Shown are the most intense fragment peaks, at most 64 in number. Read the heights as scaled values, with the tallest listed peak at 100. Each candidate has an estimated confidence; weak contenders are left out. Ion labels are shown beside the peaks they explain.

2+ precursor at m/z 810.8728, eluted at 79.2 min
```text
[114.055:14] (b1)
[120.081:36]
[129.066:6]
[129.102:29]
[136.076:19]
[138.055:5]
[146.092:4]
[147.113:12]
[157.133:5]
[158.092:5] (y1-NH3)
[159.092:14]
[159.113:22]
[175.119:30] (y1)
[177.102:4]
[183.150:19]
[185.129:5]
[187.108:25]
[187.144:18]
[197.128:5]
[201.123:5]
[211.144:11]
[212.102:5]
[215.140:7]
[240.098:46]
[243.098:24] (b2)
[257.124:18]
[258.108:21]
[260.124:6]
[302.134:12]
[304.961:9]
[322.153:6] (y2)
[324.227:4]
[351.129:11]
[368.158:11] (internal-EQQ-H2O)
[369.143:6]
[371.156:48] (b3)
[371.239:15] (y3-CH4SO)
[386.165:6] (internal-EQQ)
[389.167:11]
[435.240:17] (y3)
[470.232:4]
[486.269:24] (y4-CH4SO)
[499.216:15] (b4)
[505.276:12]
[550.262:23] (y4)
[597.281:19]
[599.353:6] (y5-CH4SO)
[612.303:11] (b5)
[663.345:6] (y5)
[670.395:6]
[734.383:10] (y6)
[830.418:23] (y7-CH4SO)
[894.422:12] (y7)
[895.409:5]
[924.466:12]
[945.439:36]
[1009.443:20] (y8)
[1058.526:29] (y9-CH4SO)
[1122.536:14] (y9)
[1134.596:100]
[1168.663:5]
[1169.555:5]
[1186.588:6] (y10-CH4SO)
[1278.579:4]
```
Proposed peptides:
* [+42.0106]-AEQQLDC[+57.0215]ALDLM[+15.9949]R | almost certain, 99%
Elemental formula: C65H109N19O25S2 | Calculated mass: 1619.7283 Da | Mass error: +1.7 ppm | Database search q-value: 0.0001 | Species: Dreissena polymorpha | Precursor neutral mass: 1619.731 Da | Order taken from the database: none

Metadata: Sample origin: Dreissena polymorpha. Digested with trypsin. The instrument used was Q Exactive HF.